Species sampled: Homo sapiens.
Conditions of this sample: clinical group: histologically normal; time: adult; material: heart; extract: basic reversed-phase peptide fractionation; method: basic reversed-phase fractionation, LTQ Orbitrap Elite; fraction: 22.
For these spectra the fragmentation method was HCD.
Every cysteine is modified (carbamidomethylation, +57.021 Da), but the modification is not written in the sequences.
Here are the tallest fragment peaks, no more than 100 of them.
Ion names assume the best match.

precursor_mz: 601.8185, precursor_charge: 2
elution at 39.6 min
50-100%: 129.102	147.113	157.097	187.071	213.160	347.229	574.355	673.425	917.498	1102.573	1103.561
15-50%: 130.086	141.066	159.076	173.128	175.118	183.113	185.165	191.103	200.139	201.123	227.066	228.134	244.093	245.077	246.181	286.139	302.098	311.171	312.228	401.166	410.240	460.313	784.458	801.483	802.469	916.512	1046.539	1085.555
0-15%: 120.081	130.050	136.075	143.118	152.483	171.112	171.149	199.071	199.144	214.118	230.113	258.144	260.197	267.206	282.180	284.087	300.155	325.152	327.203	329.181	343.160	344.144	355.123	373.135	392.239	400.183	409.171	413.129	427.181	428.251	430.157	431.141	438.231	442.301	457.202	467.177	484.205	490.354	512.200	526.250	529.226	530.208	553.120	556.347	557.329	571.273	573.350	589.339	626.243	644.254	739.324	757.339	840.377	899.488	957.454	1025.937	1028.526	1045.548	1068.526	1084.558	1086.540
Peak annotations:
| m/z | ion |
|---|---|
| 147.113 | y1 +K |
| 246.181 | y2 +V |
| 347.229 | y3 +T |
| 460.313 | y4 +L |
| 574.355 | y5 +N |
| 673.425 | y6 +V |
| 802.469 | y7 +Q[Deamidated] |
| 917.498 | y8 +D |
| 1046.539 | y9 +E |
| 1103.561 | y10 +G |
| 157.097 | b2 +VG |
| 286.139 | b3 +E |
| 401.166 | b4 +D |
| 530.208 | b5 +Q[Deamidated] |
| 957.454 | b9 |
| 130.086 | y1-NH3 |
| 442.301 | y4-H2O |
| 556.347 | y5-H2O |
| 557.329 | y5-NH3 |
| 784.458 | y7-H2O |
| 899.488 | y8-H2O |
| 1028.526 | y9-H2O |
| 1085.555 | y10-H2O |
| 1086.540 | y10-NH3 |
| 512.200 | b5-H2O |
| 129.102 | a2 |
| 258.144 | a3 |
| 159.076 | GE-CO internal |
| 173.128 | TV-CO internal |
| 183.113 | TV-H2O internal |
| 187.071 | GE internal |
| 200.139 | NL-CO internal |
| 201.123 | TV internal |
| 214.118 | VN internal |
| 227.066 | ED-H2O internal |
| 228.134 | NL internal |
| 245.077 | ED internal |
| 284.087 | GED-H2O internal |
| 302.098 | GED internal |
| 311.171 | NLT-H2O internal |
| 327.203 | VNL internal |
| 329.181 | NLT internal |
| 343.160 | Q[Deamidated]VN internal |
| 344.144 | DQ[Deamidated]V internal |
| 428.251 | VNLT internal |
| 431.141 | GEDQ[Deamidated] internal |
Leading candidate: VGEDQ[Deamidated]VNLTVK
Estimated probability: 95%
Alternatives: none
Modifications: deamidation on Q5
Formula: C51H87N13O20
Calculated monoisotopic mass: 1201.6190 Da
Matched intensity: 65%
Species: Homo sapiens
Precursor neutral mass: 1201.622 Da
Stretches of unproven order: none